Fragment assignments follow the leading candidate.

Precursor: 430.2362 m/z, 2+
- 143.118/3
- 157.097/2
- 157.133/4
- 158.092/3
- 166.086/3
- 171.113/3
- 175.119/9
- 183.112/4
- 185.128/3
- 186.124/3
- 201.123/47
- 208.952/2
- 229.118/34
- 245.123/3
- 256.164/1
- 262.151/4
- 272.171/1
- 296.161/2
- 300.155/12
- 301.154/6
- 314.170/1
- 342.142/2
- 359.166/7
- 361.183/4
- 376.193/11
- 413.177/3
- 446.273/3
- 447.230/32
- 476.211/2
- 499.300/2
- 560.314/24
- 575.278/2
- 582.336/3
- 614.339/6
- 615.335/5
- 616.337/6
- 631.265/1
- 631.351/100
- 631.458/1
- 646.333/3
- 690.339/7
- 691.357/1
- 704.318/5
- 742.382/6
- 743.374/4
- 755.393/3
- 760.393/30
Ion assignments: y1 +R 175.119 | y2 +S 262.151 | y3 +N 376.193 | y4 +A 447.230 | y5 +L 560.314 | y6 +A 631.351 | y7 +E 760.393 | b2 +VE 229.118 | b3 +A 300.155 | y1-NH3 158.092 | y2-NH3 245.123 | y3-NH3 359.166 | y7-H2O 742.382 | y7-NH3 743.374 | a2 201.123 | int(AL-CO) 157.133 | int(AL) 185.128 | int(ALA) 256.164 | int(EAL-H2O) 296.161 | int(EAL) 314.170
Suggested sequence: VEALANSR
Certainty: confident
Modified residues: none | Elemental formula: C35H62N12O13 | Theoretical neutral mass: 858.4559 Da | Error: +2.2 ppm | Matched intensity: 80% | Cleavages seen: 7 of 7 | Measured neutral mass: 858.458 Da

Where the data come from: Sample conditions: organism: Bdellovibrio bacteriovorus; material: cells; extract: whole cell extract; method: Q Exactive, HCD, 120 min gradient. The peptides result from digestion with trypsin. Precursor fragmentation: HCD.